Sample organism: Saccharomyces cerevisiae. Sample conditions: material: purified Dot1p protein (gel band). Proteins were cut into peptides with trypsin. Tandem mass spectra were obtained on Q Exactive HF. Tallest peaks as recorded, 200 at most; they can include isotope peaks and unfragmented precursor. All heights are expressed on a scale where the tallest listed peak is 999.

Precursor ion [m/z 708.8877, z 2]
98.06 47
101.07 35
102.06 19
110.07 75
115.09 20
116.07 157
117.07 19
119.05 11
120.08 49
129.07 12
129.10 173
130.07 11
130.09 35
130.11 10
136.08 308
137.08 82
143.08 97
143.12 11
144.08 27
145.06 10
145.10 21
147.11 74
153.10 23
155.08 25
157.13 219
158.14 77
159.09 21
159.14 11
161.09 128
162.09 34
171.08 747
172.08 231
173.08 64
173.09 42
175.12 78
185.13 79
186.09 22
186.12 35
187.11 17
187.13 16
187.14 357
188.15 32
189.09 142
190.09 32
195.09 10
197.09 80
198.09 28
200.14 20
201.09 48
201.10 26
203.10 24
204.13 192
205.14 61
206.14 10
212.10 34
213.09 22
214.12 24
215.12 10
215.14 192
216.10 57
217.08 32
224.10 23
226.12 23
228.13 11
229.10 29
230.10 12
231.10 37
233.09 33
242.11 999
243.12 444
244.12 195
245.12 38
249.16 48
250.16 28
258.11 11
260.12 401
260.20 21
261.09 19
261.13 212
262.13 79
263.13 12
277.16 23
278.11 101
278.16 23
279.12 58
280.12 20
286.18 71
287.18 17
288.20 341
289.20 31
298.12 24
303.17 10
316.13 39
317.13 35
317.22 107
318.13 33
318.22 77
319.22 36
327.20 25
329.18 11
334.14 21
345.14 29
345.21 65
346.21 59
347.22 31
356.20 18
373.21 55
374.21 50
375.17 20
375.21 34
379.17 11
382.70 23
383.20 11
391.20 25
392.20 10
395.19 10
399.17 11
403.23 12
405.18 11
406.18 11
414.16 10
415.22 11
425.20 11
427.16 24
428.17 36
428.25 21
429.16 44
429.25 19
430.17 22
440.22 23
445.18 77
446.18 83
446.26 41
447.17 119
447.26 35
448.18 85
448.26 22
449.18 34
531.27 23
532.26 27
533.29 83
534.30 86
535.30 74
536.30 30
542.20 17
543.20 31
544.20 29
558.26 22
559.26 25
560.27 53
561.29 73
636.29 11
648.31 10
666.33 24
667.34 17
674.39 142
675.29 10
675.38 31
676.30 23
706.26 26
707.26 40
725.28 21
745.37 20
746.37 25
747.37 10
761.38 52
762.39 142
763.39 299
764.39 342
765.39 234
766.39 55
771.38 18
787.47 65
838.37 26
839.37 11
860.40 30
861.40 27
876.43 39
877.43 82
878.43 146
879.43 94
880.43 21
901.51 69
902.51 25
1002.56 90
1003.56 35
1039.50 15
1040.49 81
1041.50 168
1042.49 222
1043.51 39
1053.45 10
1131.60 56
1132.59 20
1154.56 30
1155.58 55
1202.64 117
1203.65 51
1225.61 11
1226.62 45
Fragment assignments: 175.12: y1, 288.20: y2, 403.23: y3, 674.39: y6, 787.47: y7, 901.51: y8, 1002.56: y9, 1131.60: y10, 1202.64: y11, 215.14: b2, 286.18: b3, 415.22: b4, 329.18: y6-NH3²⁺, 187.14: a2, 102.06: imm. E, 188.15: a2 13C, 287.18: b3 13C, 289.20: y2 13C, 1003.56: y9 13C, 1203.65: y11 13C
Putative IDs:
1. TLAETNIISADIR (confidence 99%)
Elemental formula: C60H105N17O22
Precursor error: -0.8 ppm
Intensity explained: 13%
Bond coverage: 9 of 12
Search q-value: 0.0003
Source protein: RHO1 GDP-GTP exchange protein 2 (ROM2, P51862)
Position in protein: 688-700
Precursor neutral mass: 1415.761 Da
Stretches of unproven order: T1-L2, I8-A10